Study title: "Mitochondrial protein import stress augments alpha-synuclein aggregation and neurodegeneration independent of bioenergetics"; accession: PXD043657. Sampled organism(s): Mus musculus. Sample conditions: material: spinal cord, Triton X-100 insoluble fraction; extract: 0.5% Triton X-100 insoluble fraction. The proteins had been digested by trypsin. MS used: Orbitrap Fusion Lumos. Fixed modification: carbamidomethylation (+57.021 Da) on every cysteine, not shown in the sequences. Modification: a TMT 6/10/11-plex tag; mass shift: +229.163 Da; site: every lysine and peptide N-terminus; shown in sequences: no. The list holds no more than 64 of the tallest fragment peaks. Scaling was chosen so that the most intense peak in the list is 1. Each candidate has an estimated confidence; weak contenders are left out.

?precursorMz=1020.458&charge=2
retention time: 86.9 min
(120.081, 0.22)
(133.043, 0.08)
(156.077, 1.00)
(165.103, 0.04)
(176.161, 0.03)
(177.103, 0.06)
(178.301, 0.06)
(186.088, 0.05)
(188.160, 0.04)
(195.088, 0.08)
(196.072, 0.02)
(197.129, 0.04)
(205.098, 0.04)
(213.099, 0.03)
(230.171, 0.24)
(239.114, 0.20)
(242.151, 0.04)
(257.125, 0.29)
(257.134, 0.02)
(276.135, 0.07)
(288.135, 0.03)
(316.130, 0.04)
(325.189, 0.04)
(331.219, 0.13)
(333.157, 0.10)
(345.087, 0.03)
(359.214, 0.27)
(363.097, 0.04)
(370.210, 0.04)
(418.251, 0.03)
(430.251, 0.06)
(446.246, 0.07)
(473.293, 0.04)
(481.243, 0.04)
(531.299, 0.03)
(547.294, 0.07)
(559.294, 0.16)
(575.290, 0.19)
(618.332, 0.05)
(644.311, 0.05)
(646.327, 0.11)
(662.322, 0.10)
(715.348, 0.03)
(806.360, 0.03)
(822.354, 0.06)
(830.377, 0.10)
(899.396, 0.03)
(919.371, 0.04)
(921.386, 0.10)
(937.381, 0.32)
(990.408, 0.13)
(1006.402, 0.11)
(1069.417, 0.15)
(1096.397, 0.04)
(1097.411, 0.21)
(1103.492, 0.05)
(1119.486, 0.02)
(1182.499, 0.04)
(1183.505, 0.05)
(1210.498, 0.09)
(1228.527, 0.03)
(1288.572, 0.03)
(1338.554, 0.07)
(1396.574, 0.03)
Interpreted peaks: 120.081 [Imm-F] | 133.043 [Imm-C(cam)] | 156.077 [y1] | 177.103 [int(GF-CO)] | 186.088 [int(QG)] | 205.098 [int(GF)] | 230.171 [tag ion] | 239.114 [y2-H2O] | 242.151 [int(LQ)] | 257.125 [y2] | 276.135 [int(FQ)] | 331.219 [a1] | 333.157 [int(QGF)] | 345.087 [int(SCD-H2O)] | 359.214 [b1] | 363.097 [int(SCD)] | 370.210 [y3] | 418.251 [a2] | 446.246 [b2] | 481.243 [y4-NH3] | 547.294 [a3] | 575.290 [b3] | 644.311 [b4-H2O] | 662.322 [b4] | 822.354 [b5] | 919.371 [b6-H2O] | 937.381 [b6] | 1069.417 [a7] | 1097.411 [b7] | 1182.499 [a8] | 1183.505 [a8 iso1] | 1210.498 [b8] | 1338.554 [b9]
Proposed peptide: ESESCDCLQGFQLTH 99%
Elemental formula: C81[13C]4H131N22[15N]O31S2
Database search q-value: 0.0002
Order not shown by the fragments: G10-Q12